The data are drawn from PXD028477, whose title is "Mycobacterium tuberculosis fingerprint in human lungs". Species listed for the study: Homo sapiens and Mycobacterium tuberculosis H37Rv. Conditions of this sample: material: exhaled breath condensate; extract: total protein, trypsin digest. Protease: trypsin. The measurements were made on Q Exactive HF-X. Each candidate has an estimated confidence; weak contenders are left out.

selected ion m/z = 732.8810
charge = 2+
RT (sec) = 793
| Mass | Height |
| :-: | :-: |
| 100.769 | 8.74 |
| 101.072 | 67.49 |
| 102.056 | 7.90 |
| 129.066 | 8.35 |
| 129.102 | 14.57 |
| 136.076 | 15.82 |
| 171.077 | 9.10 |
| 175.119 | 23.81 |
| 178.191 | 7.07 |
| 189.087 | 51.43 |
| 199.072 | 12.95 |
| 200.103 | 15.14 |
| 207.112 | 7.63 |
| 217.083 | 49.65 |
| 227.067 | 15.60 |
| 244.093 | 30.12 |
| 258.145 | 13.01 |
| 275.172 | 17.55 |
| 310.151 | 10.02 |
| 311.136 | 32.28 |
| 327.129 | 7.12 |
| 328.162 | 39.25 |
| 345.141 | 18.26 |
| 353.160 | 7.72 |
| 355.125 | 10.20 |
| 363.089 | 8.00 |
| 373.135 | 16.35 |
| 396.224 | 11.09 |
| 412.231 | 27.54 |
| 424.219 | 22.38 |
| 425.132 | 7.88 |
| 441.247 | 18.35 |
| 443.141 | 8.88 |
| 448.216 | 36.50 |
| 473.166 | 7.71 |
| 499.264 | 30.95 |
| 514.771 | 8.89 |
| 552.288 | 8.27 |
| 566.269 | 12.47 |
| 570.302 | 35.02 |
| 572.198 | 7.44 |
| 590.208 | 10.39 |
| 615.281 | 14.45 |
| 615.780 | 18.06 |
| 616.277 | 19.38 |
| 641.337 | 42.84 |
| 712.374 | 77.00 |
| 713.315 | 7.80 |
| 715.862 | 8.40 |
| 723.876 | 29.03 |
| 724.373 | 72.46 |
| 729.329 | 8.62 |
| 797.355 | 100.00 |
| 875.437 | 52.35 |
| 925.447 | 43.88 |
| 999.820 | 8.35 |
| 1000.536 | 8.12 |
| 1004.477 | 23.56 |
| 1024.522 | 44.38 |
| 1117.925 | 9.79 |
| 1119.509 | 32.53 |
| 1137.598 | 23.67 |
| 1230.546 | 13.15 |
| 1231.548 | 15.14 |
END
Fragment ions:
175.119,y(1)
448.216,y(4)
797.355,y(7)
925.447,y(8)
1024.522,y(9)
1137.598,y(10)
200.103,b(2)
328.162,b(3)
441.247,b(4)
310.151,b(3)-18
311.136,b(3)-17
424.219,b(4)-17
101.072,a(1)
723.876,parent-18^2
724.373,parent-17^2
102.056,imm E
Possible sequences:
#1 QAQIVKPHDSGER (prob. 0.99)
Molecular formula: C61H101N21O21; Mass error: -0.4 ppm; Share of listed intensity explained: 40%; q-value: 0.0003; Protein's organism: Mycobacterium tuberculosis; Order not shown by the fragments: Q1-A2, P7-D9, S10-E12
Likely interfering peptide: SEQDEYAAASHQK (2+, m/z 732.32): b(2) 217.083, y(2) 275.172, b(3) 345.141, y(3) 412.231, y(4) 499.264, y(5) 570.302, y(6) 641.337, y(7) 712.374, y(8) 875.437, y(9) 1004.477, y(10) 1119.509